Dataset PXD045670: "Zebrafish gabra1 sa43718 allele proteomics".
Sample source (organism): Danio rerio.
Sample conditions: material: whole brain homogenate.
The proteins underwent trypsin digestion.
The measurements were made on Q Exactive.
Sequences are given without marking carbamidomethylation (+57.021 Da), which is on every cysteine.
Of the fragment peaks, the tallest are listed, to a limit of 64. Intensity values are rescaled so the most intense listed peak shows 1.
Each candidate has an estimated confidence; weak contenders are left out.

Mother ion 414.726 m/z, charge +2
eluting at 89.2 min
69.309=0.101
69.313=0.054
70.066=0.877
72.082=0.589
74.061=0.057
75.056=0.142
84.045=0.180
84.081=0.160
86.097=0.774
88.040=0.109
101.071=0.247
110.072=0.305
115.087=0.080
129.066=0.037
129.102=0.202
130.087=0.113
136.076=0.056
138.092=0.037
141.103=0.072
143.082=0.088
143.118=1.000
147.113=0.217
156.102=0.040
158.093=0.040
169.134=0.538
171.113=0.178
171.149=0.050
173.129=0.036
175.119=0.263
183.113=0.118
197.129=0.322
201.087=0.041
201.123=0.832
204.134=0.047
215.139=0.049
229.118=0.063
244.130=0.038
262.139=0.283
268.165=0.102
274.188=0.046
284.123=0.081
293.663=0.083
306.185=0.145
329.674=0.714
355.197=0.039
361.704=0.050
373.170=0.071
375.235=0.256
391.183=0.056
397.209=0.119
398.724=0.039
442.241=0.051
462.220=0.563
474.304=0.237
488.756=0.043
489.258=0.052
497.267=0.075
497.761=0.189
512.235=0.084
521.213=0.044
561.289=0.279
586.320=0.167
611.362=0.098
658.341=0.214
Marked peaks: 147.11 y1 +K, 262.14 y2 +D, 391.18 y3 +E, 462.22 y4 +A, 561.29 y5 +V, 658.34 y6 +P, 329.67 y6^2, 171.11 b2 +GI, 268.17 b3 +P, 129.10 y1-H2O, 130.09 y1-NH3, 244.13 y2-H2O, 373.17 y3-H2O, 143.12 a2, 169.13 internal-PV-CO, 197.13 internal-PV, 201.09 internal-AE, 397.21 internal-PVAE, 512.24 internal-PVAED, 70.07 immonium P, 72.08 immonium V, 84.05 immonium E-H2O, 84.08 immonium K-NH3, 86.10 immonium L/I, 88.04 immonium D
Candidate peptides:
  GIPVAEDK | 0.99
Chemical formula: C36H61N9O13 | Bond coverage: 6 of 7 | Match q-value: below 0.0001 | Source protein: Transketolase (tkta, E7F8S4) | Position in protein: 247-254 | Organism: Danio rerio | Observed mass: 827.437 Da | Residues the ladder does not order: G1-I2